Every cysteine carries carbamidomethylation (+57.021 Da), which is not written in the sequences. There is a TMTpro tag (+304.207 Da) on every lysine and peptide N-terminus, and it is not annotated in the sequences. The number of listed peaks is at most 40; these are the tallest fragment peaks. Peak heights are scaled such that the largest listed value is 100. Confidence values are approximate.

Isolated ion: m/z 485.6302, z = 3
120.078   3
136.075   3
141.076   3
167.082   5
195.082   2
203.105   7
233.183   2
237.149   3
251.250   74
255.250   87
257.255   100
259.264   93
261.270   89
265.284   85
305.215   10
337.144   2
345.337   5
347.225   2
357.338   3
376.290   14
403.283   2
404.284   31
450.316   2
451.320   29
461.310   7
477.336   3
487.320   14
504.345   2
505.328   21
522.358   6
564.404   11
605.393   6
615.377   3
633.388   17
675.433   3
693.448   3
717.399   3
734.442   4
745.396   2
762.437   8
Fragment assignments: {"y1": 451.320, "y2": 564.404, "y3": 693.448, "y3++": 347.225, "b1": 404.284, "b2": 505.328, "b3": 633.388, "b4": 762.437, "y3-H2O": 675.433, "b2-H2O": 487.320, "b3-H2O": 615.377, "b4-NH3": 745.396, "a1": 376.290, "a2": 477.336, "a3": 605.393, "a4": 734.442, "tag ion": 305.215}
Match: VTQEEIK
Assignment confidence: 0.99
Modifications: only the fixed ones | Formula: C52[13C]14H113N11[15N]4O20 | Calculated mass: 1453.8637 Da | Precursor mass error: +3.5 ppm | Bond coverage: 6 of 6 | Measured neutral mass: 1453.869 Da | Residues whose order the peaks leave open: none

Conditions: Taxonomy: Cricetulus griseus. Proteins were cut into peptides with trypsin. The data come from timsTOF Pro.